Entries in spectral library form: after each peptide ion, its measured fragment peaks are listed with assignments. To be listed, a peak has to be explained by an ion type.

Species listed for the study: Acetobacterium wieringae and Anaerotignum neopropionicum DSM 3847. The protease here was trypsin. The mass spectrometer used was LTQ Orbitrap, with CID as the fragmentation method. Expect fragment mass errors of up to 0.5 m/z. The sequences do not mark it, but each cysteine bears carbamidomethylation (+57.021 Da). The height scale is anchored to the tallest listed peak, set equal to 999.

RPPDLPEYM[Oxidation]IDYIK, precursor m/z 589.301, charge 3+
(243.35 255) y2-NH3
(254.00 288) b2
(481.19 999) y7(2+)
(484.82 681) b8(2+)
(538.59 266) y4
(558.38 887) b9(2+)
(579.31 576) b5
(614.95 257) b10(2+)
(798.48 355) y6
(805.73 369) y13(2+)
(810.54 940) b13(2+)
(961.41 294) y7
Confidence: confident, 99%

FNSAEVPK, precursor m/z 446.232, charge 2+
(244.20 95) y2 or b2-H2O
(262.06 177) b2
(343.36 26) y3
(349.23 27) b3
(437.37 999) prec-H2O(2+)
(472.43 45) y4
(543.28 48) y5
(612.42 77) y6-H2O
(613.53 13) y6-H2O 13C
(630.33 414) y6
(648.45 34) b6
(744.40 48) y7
Confidence: confident, 99%

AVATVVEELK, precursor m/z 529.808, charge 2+
(170.92 91) b2
(424.17 132) b5-H2O
(442.23 169) b5
(444.69 64) y8(2+)
(518.47 159) y4
(520.82 999) prec-H2O(2+)
(617.33 596) y5
(699.55 62) y6-NH3
(716.46 200) y6
(781.37 63) b8-H2O
(817.43 212) y7
(888.39 647) y8
Confidence: confident, 99%